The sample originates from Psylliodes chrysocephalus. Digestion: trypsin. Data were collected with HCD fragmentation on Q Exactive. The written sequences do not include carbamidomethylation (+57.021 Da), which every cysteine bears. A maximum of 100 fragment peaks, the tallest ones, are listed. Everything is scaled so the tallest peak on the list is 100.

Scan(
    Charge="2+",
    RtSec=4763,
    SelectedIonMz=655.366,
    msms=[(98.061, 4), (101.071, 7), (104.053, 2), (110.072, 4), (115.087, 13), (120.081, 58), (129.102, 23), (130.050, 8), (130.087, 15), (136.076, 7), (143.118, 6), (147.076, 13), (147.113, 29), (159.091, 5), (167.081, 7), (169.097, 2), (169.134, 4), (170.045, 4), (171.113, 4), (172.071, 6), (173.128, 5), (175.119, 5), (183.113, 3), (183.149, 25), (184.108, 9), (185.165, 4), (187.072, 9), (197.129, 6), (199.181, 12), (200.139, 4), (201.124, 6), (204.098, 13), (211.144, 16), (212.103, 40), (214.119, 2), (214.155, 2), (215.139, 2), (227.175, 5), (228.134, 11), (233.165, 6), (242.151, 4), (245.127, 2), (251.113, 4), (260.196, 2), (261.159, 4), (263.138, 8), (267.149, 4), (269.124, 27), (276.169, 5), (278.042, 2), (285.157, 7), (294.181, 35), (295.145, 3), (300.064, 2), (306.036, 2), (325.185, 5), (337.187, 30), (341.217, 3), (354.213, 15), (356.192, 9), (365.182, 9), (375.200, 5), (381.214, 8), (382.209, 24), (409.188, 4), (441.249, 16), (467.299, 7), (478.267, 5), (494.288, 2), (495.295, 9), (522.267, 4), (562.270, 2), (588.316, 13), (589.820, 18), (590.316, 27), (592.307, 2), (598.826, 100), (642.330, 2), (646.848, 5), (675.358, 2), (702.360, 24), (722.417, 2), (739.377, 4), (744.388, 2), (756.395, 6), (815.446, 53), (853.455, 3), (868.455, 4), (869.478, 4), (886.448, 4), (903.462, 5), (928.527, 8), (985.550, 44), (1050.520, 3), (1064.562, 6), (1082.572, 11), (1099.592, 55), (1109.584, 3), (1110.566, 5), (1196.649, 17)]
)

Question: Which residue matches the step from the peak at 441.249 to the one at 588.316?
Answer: Difference 147.067, in line with phenylalanine (F) (residue mass 147.068).

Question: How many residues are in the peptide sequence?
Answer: The peptide has 11 residues.

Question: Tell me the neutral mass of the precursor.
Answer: The m/z less the proton mass (1.00728), all multiplied by 2, is 1308.717 Da.

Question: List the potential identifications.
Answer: IPNGILNFFFK [99%]

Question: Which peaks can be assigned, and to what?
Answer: 120.081 [F immonium] | 129.102 [y(1)-H2O] | 130.087 [y(1)-NH3] | 143.118 [int. GI-CO] | 147.113 [y(1)] | 171.113 [int. GI] | 172.071 [int. NG] | 183.149 [a(2)] | 184.108 [int. PN-CO] | 199.181 [int. IL-CO] | 200.139 [int. LN-CO] | 211.144 [b(2)] | 212.103 [int. PN] | 227.175 [int. IL] | 228.134 [int. LN] | 267.149 [int. FF-CO] | 269.124 [int. PNG] | 276.169 [y(2)-H2O] | 285.157 [int. NGI] | 294.181 [y(2)] | 295.145 [int. FF] | 325.185 [b(3)] | 341.217 [int. ILN] | 354.213 [a(4)] | 365.182 [b(4)-NH3] | 375.200 [int. LNF] | 382.209 [b(4)] | 409.188 [int. NFF] | 441.249 [y(3)] | 467.299 [a(5)] | 478.267 [b(5)-NH3] | 495.295 [b(5)] | 522.267 [int. LNFF] | 588.316 [y(4)] | 590.316 [y(10)-NH3++] | 598.826 [y(10)++] | 646.848 [parent-NH3++] | 702.360 [y(5)] | 722.417 [b(7)] | 815.446 [y(6)] | 869.478 [b(8)] | 928.527 [y(7)] | 985.550 [y(8)] | 1082.572 [y(9)-NH3] | 1099.592 [y(9)] | 1196.649 [y(10)]

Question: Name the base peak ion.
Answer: The peak at m/z 598.826 is y(10)++: the last 10 residues (PNGILNFFFK), charge 2+.